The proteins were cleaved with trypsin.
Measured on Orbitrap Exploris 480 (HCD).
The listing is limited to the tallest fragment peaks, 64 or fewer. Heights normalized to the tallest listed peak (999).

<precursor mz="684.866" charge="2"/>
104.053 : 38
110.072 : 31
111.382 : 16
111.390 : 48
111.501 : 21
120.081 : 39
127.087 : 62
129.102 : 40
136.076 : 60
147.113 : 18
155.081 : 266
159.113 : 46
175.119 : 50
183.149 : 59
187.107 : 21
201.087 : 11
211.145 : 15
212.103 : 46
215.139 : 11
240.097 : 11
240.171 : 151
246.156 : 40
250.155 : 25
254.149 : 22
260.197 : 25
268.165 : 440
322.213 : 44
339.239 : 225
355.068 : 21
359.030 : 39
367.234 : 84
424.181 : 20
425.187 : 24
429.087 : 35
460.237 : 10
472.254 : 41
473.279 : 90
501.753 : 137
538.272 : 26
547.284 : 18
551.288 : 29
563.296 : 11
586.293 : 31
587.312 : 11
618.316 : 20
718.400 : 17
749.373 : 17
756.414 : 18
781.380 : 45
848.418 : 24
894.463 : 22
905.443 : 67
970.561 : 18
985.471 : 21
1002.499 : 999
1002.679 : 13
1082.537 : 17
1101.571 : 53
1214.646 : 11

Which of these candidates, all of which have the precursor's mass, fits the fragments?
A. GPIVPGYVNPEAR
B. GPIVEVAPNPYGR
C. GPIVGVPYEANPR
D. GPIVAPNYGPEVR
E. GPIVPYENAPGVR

It's A: GPIVPGYVNPEAR.

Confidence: 99%
Interpreted peaks: 1002.499 [y9], 268.165 [b3], 155.081 [b2], 339.239 [a4], 240.171 [a3], 501.753 [y9^2], 367.234 [b4], 905.443 [y8], 127.087 [a2], 136.076 [immonium Y], 183.149 [int. PI-CO], 1101.571 [y10], 175.119 [y1], 212.103 [int. NP], 472.254 [y4], 246.156 [y2], 586.293 [y5], 551.288 [y10^2], 250.155 [b3-H2O], 848.418 [y7], 254.149 [int. VPG], 985.471 [y9-NH3], 211.145 [int. PI], 201.087 [int. EA], 1214.646 [y11]